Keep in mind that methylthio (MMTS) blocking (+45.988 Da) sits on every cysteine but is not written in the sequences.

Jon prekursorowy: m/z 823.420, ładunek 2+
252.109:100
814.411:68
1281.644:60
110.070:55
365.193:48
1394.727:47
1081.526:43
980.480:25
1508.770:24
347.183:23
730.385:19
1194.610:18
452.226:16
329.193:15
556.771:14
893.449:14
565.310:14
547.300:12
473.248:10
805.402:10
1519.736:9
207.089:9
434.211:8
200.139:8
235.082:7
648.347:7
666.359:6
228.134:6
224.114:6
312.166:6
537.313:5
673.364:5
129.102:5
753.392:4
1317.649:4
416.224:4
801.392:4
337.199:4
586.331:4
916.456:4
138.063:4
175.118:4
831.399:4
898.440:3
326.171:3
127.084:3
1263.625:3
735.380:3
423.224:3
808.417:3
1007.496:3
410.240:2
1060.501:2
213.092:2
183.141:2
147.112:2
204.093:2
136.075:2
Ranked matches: {"HNISLTSYGSLGSPGR": "near certain, 99%"}
Modified residues: none | Elemental formula: C70H112N22O24 | Residues whose order the peaks leave open: P14-G15
Identified fragments:
252.109:100 (b_2+)
814.411:68 (precursor-H2O++)
1281.644:60 (y_13+)
110.070:55 (immonium H)
365.193:48 (b_3+)
1394.727:47 (y_14+)
1081.526:43 (y_11+)
980.480:25 (y_10+)
1508.770:24 (y_15+)
347.183:23 (b_3-H2O+)
730.385:19 (y_8+)
1194.610:18 (y_12+)
452.226:16 (b_4+)
329.193:15 (y_3+)
556.771:14 (n/a)
893.449:14 (y_9+)
565.310:14 (b_5+)
547.300:12 (b_5-H2O+)
473.248:10 (y_5+)
805.402:10 (n/a)
1519.736:9 (n/a)
207.089:9 (n/a)
434.211:8 (b_4-H2O+)
200.139:8 (internal NI-CO)
235.082:7 (b_2-NH3+)
648.347:7 (b_6-H2O+)
666.359:6 (b_6+)
228.134:6 (internal NI)
224.114:6 (a_2+)
312.166:6 (y_3-NH3+)
537.313:5 (a_5+)
673.364:5 (y_7+)
129.102:5 (n/a)
753.392:4 (b_7+)
1317.649:4 (b_13+)
416.224:4 (y_4+)
801.392:4 (n/a)
337.199:4 (a_3+)
586.331:4 (y_6+)
916.456:4 (b_8+)
138.063:4 (n/a)
175.118:4 (y_1+)
831.399:4 (n/a)
898.440:3 (b_8-H2O+)
326.171:3 (n/a)
127.084:3 (n/a)
1263.625:3 (y_13-H2O+)
735.380:3 (b_7-H2O+)
423.224:3 (n/a)
808.417:3 (n/a)
1007.496:3 (n/a)
410.240:2 (n/a)
1060.501:2 (b_10+)
213.092:2 (n/a)
183.141:2 (n/a)
147.112:2 (n/a)
204.093:2 (n/a)
136.075:2 (immonium Y)

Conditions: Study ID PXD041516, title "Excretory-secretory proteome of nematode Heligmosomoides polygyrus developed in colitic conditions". Sample: Heligmosomoides polygyrus bakeri. The study compares the excretory-secretory proteins of Heligmosomoides polygyrus bakeri fourth-stage larvae, males and females, that developed in mice with dextran sulphate sodium-induced colitis or in untreated control mice. Larvae were collected six days after infection, cultured by sex, and their secreted proteins identified by LC-MS/MS. Conditions of this sample: material: excretory-secretory products; time: L4 stage (6 days post infection). Proteins were subjected to digestion with trypsin. For these measurements the instrument was LTQ Orbitrap Elite.